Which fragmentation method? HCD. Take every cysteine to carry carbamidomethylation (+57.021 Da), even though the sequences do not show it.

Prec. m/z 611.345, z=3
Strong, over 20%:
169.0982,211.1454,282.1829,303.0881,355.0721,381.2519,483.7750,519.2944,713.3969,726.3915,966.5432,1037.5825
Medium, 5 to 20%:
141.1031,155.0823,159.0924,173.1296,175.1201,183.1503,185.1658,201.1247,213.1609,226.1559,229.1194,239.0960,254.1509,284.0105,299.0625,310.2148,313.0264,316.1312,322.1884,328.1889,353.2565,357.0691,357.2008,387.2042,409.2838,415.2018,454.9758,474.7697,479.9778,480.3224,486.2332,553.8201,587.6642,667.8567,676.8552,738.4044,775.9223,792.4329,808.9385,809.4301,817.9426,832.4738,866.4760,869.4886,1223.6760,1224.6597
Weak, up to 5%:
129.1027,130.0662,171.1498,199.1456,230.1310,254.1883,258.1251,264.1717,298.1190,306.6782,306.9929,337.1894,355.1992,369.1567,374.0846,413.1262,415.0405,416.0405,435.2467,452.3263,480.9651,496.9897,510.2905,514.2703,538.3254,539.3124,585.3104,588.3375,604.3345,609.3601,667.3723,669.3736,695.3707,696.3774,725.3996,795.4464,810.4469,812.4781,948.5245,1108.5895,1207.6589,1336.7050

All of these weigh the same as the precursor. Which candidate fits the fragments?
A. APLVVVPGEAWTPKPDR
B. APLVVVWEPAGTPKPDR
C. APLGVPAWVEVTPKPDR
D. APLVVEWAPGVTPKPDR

Option D, APLVVEWAPGVTPKPDR. Totals of matched b and y ions: 13 for A, 13 for B, 11 for C and 24 for D.

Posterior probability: 0.99
Interpreted peaks:
m/z 141.1031: a2+
m/z 155.0823: int PG
m/z 159.0924: imm W
m/z 169.0982: b2+
m/z 171.1498: int VV-CO
m/z 173.1296: int VT-CO
m/z 175.1201: y1+
m/z 183.1503: int PL-CO
m/z 185.1658: int LV-CO
m/z 199.1456: int VV
m/z 201.1247: int VT
m/z 211.1454: int PL
m/z 213.1609: int LV
m/z 226.1559: int PK
m/z 229.1194: int VE
m/z 230.1310: int WA-CO
m/z 254.1509: int PGV
m/z 254.1883: a3+
m/z 258.1251: int WA
m/z 264.1717: b3-H2O+
m/z 282.1829: b3+
m/z 298.1190: int EW-H2O
m/z 306.6782: y5++
m/z 310.2148: int PLV
m/z 316.1312: int EW
m/z 328.1889: int VVE
m/z 353.2565: a4+
m/z 355.1992: int PGVT
m/z 357.2008: y6++
m/z 381.2519: b4+
m/z 387.2042: y3+
m/z 409.2838: int PLVV
m/z 415.2018: int VEW
m/z 435.2467: y8++
m/z 452.3263: a5+
m/z 474.7697: y9-H2O++
m/z 480.3224: b5+
m/z 483.7750: y9++
m/z 510.2905: y10-H2O++
m/z 514.2703: int VVEW
m/z 519.2944: y10++
m/z 538.3254: int PLVVE
m/z 587.6642: y16+++
m/z 609.3601: b6+
m/z 667.8567: y12-H2O++
m/z 676.8552: y12++
m/z 696.3774: y6-NH3+
m/z 713.3969: y6+
m/z 726.3915: y13++
m/z 775.9223: y14++
m/z 795.4464: b7+
m/z 812.4781: y7+
m/z 832.4738: y15++
m/z 866.4760: b8+
m/z 869.4886: y8+
m/z 948.5245: y9-H2O+
m/z 966.5432: y9+
m/z 1037.5825: y10+
m/z 1223.6760: y11+